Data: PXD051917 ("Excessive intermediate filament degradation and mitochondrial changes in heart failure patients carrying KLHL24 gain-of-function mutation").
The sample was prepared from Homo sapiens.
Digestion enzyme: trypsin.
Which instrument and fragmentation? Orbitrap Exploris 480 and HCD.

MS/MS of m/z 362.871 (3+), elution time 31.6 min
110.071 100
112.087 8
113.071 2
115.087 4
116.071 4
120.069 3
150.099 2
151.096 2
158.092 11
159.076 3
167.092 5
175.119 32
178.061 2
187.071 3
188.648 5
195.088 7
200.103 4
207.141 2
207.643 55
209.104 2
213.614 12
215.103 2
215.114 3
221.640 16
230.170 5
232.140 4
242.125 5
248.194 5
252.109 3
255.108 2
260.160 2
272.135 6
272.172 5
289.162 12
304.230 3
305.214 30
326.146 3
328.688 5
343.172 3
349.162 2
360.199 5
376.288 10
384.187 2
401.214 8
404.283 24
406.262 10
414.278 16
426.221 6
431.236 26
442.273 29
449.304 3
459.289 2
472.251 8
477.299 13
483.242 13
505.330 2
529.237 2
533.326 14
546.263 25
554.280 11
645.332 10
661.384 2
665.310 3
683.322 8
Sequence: [TMTpro]-VEAGHNR (confidence 0.99)
PTMs: a TMTpro tag on the N-terminus | Elemental formula: C39[13C]7H76N14[15N]2O14 | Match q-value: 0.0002 | Protein: Golgin subfamily A member 3 (GOLGA3, Q08378) | Observed mass: 1085.591 Da | Residues the ladder does not order: none
Ion assignments:
110.071 100 Imm-H
112.087 8 Imm-R-NH3
113.071 2 unassigned
115.087 4 unassigned
116.071 4 unassigned
120.069 3 unassigned
150.099 2 unassigned
151.096 2 unassigned
158.092 11 y1-NH3
159.076 3 unassigned
167.092 5 int(GH-CO)
175.119 32 y1
178.061 2 unassigned
187.071 3 unassigned
188.648 5 unassigned
195.088 7 int(GH)
200.103 4 unassigned
207.141 2 unassigned
207.643 55 unassigned
209.104 2 unassigned
213.614 12 y3++
215.103 2 unassigned
215.114 3 unassigned
221.640 16 unassigned
230.170 5 unassigned
232.140 4 unassigned
242.125 5 y4++
248.194 5 unassigned
252.109 3 int(HN)
255.108 2 unassigned
260.160 2 unassigned
272.135 6 y2-NH3
272.172 5 unassigned
289.162 12 y2
304.230 3 unassigned
305.214 30 intact tag
326.146 3 unassigned
328.688 5 unassigned
343.172 3 unassigned
349.162 2 unassigned
360.199 5 unassigned
376.288 10 a1
384.187 2 unassigned
401.214 8 unassigned
404.283 24 b1
406.262 10 unassigned
414.278 16 unassigned
426.221 6 y3
431.236 26 unassigned
442.273 29 unassigned
449.304 3 unassigned
459.289 2 unassigned
472.251 8 unassigned
477.299 13 unassigned
483.242 13 y4
505.330 2 a2
529.237 2 unassigned
533.326 14 b2
546.263 25 unassigned
554.280 11 y5
645.332 10 unassigned
661.384 2 b4
665.310 3 y6-H2O
683.322 8 y6